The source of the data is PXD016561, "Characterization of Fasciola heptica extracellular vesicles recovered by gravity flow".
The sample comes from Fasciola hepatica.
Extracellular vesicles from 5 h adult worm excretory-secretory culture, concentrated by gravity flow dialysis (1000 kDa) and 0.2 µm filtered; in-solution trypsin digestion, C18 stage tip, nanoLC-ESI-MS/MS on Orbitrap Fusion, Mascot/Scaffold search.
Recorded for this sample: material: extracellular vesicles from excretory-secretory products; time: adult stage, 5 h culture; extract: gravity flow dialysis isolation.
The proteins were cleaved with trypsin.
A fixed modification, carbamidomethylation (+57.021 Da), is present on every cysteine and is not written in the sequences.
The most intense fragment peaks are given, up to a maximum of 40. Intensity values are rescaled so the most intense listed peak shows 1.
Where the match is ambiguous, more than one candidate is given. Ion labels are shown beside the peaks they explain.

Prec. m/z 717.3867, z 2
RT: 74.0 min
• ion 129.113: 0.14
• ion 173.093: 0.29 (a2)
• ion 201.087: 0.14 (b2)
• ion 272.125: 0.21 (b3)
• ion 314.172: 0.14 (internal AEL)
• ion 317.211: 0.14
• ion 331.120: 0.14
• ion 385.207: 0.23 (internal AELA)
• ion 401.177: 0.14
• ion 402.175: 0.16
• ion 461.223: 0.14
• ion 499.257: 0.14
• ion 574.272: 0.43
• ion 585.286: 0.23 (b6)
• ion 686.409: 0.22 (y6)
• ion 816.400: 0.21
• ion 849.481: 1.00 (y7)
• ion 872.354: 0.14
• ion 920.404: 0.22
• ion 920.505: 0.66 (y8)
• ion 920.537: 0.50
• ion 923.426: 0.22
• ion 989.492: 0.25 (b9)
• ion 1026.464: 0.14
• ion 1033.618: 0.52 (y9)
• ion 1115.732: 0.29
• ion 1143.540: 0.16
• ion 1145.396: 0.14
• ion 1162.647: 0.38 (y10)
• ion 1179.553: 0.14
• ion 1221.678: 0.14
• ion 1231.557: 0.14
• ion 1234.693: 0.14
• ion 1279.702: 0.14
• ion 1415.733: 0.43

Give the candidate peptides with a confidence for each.
AEAELAYQLQVAK
Estimated confidence: 99%

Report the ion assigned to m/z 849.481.
m/z 849.481 represents y7, namely the last 7 residues (YQLQVAK), charge 1+.

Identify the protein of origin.
Flotillin (D915_008167, A0A4E0R0N1), residues 234 to 246.